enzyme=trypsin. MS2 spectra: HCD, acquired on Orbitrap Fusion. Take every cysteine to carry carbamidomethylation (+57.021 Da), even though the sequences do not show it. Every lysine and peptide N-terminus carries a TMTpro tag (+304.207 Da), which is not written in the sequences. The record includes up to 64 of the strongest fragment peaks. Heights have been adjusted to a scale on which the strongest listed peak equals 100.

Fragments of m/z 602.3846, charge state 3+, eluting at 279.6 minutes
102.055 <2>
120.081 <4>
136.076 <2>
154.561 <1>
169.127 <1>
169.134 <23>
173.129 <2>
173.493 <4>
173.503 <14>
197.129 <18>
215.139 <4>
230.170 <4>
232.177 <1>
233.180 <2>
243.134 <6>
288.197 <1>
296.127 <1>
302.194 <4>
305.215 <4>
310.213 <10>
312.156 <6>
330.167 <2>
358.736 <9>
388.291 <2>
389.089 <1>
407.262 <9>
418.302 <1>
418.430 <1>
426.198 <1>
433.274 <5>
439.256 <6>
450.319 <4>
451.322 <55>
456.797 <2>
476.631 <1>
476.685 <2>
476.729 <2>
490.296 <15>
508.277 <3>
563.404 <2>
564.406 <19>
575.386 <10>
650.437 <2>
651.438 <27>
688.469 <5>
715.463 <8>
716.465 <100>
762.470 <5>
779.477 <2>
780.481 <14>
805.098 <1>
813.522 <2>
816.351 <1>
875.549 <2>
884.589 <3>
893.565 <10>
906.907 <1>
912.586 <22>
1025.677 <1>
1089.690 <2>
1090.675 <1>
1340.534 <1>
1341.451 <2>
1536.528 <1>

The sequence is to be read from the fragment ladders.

The precursor ion (m/z 602.3846, charge 3+) has a neutral mass of 1804.132 Da.

y series (read from the C-terminus; start 19.018, water plus a proton):
y1 451.322: +432.304 = K(+304.21)
y2 564.406: +113.084 = L/I
y3 651.438: +87.032 = S
y4 780.481: +129.043 = E
y5 893.565: +113.084 = L/I
y7 1089.690: +196.125 = perhaps P + V (order unknown)
The whole peptide (MH+) lies 715.45 above the last y ion, matching a stretch that the mass alone does not identify

With a proton (1.007) as the starting point, the b ladder from the N-terminus reads:
b1 433.274: +432.267 = Q with the terminal +304.21
b2 490.296: +57.022 = G
b4 716.465: +226.169 = a mass that would fit L/I + L/I
b5 813.522: +97.057 = P
b6 912.586: +99.064 = V
b7 1025.677: +113.091 = L/I

That gives QG<gap 226.169>PVLESLK; these steps do not settle the rest. Mass does not tell L from I, so L stands for either.

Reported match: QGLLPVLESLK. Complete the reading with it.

226.169 = LL (calculated 226.168)
Total: 1804.132 Da calculated, 1804.132 Da from the precursor.

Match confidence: near certain, 99%
Fragment ions: 451.322 y1+, 564.406 y2+, 651.438 y3+, 780.481 y4+, 893.565 y5+, 1089.690 y7+, 433.274 b1+, 490.296 b2+, 716.465 b4+, 813.522 b5+, 912.586 b6+, 1025.677 b7+, 762.470 y4-H2O+, 875.549 y5-H2O+, 575.386 a3+, 688.469 a4+, 884.589 a6+, 169.134 int. PV-CO, 197.129 int. PV, 215.139 int. LE-CO, 243.134 int. LE, 310.213 int. LPV, 312.156 int. LES-H2O, 330.167 int. LES, 439.256 int. PVLE, 102.055 imm. E, 305.215 cleaved tag